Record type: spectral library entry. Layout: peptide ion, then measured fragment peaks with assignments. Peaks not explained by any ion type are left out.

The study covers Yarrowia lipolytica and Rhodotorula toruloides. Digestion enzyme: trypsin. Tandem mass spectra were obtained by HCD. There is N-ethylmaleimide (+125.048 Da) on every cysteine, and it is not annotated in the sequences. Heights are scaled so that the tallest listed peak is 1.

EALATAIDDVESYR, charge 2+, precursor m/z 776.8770
<pre>
136.075 | 0.05 <immonium Y>
173.091 | 0.14 <a(2)>
175.119 | 0.05 <y(1)>
183.076 | 0.05 <b(2)-H2O>
185.127 | 0.04 <int AL>
201.086 | 0.38 <b(2)>
286.176 | 0.05 <a(3)>
296.159 | 0.19 <b(3)-H2O>
314.169 | 0.27 <b(3)>
357.211 | 0.08 <a(4)>
367.197 | 0.06 <b(4)-H2O>
385.207 | 0.12 <b(4)>
425.212 | 0.12 <y(3)>
468.243 | 0.17 <b(5)-H2O>
486.256 | 0.08 <b(5)>
539.279 | 0.15 <b(6)-H2O>
554.258 | 0.11 <y(4)>
611.287 | 0.08 <y(11)-H2O(2+)>
653.317 | 0.14 <y(5)>
667.830 | 0.09 <y(12)-H2O(2+)>
767.876 | 0.12 <parent-H2O(2+)>
768.350 | 0.21 <y(6)>
883.377 | 0.77 <y(7)>
996.461 | 0.94 <y(8)>
1067.497 | 0.90 <y(9)>
1150.537 | 0.07 <y(10)-H2O>
1168.543 | 1.00 <y(10)>
1221.570 | 0.07 <y(11)-H2O>
1239.581 | 0.66 <y(11)>
1352.663 | 0.06 <y(12)>
</pre>
Chance of being right: 99%

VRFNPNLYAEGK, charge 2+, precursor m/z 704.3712
<pre>
129.101 | 0.36 <y(1)-H2O>
130.086 | 0.26 <y(1)-NH3>
136.075 | 0.39 <immonium Y>
147.112 | 0.31 <y(1)>
204.133 | 0.65 <y(2)>
239.149 | 0.24 <b(2)-NH3>
315.166 | 0.28 <y(3)-H2O>
333.176 | 0.24 <y(3)>
404.211 | 0.28 <y(4)>
695.860 | 0.33 <parent-NH3(2+)>
728.375 | 0.23 <b(6)>
841.471 | 0.44 <b(7)>
1004.529 | 0.54 <b(8)>
1075.570 | 0.60 <b(9)>
1204.615 | 1.00 <b(10)>
1261.629 | 0.32 <b(11)>
</pre>
Chance of being right: 99%

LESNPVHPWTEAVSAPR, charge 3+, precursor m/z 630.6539
<pre>
110.071 | 0.06 <immonium H>
169.133 | 0.02 <int PV-CO>
197.128 | 0.02 <int PV>
202.082 | 0.04 <int SN>
215.139 | 0.41 <a(2)>
235.119 | 0.01 <int HP>
243.134 | 0.28 <b(2)>
255.145 | 0.02 <y(2)-NH3>
256.145 | 0.01 <int PW-CO>
272.171 | 0.02 <y(2)>
284.139 | 0.02 <int PW>
299.135 | 0.03 <int SNP>
312.155 | 0.01 <b(3)-H2O>
330.166 | 0.03 <b(3)>
334.187 | 0.06 <int PVH>
343.209 | 0.03 <y(3)>
398.203 | 0.05 <int SNPV>
426.198 | 0.02 <b(4)-H2O>
430.241 | 0.13 <y(4)>
444.209 | 0.01 <b(4)>
448.230 | 0.02 <int NPVH>
529.309 | 0.07 <y(5)>
548.282 | 0.01 <y(10)-H2O(2+)>
557.288 | 0.08 <y(10)(2+)>
600.346 | 0.08 <y(6)>
616.812 | 0.09 <y(11)-H2O(2+)>
624.651 | 0.04 <parent-H2O(3+)>
625.818 | 0.14 <y(11)(2+)>
714.873 | 0.02 <y(13)-H2O(2+)>
723.878 | 0.39 <y(13)(2+)>
729.389 | 0.05 <y(7)>
749.394 | 0.01 <a(7)>
772.388 | 0.01 <y(14)-NH3(2+)>
777.385 | 0.03 <b(7)>
780.899 | 0.11 <y(14)(2+)>
815.409 | 0.03 <y(15)-H2O(2+)>
824.414 | 1.00 <y(15)(2+)>
830.436 | 0.09 <y(8)>
879.931 | 0.12 <y(16)-H2O(2+)>
888.936 | 0.32 <y(16)(2+)>
1016.513 | 0.06 <y(9)>
1113.566 | 0.63 <y(10)>
1250.624 | 0.13 <y(11)>
1349.691 | 0.02 <y(12)>
</pre>
Chance of being right: 99%